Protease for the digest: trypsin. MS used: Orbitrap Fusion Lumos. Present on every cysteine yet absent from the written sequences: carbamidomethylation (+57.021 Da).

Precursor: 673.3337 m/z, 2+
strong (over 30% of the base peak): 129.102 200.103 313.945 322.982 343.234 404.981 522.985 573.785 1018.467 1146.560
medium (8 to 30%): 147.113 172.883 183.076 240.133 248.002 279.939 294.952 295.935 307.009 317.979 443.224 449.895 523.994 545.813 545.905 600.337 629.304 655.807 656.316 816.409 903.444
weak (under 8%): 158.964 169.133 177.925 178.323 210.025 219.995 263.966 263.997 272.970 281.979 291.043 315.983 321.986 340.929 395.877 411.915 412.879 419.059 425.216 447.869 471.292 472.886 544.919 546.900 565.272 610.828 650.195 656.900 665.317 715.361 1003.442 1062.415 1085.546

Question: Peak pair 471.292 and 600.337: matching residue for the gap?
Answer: The difference is 129.045, which corresponds to glutamate (E), residue mass 129.043.

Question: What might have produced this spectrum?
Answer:
1. AQKDSTDEGAPVK	high

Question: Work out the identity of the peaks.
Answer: 147.11 y1+, 343.23 y3+, 471.29 y5+, 600.34 y6+, 715.36 y7+, 816.41 y8+, 903.44 y9+, 1018.47 y10+, 1146.56 y11+, 573.79 y11++, 200.10 b2+, 443.22 b4+, 129.10 y1-H2O+, 565.27 y11-NH3++, 629.30 y12-NH3++, 183.08 b2-NH3+, 425.22 b4-H2O+

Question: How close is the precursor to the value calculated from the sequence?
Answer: Theory gives m/z 673.3333; the error is then +0.5 ppm.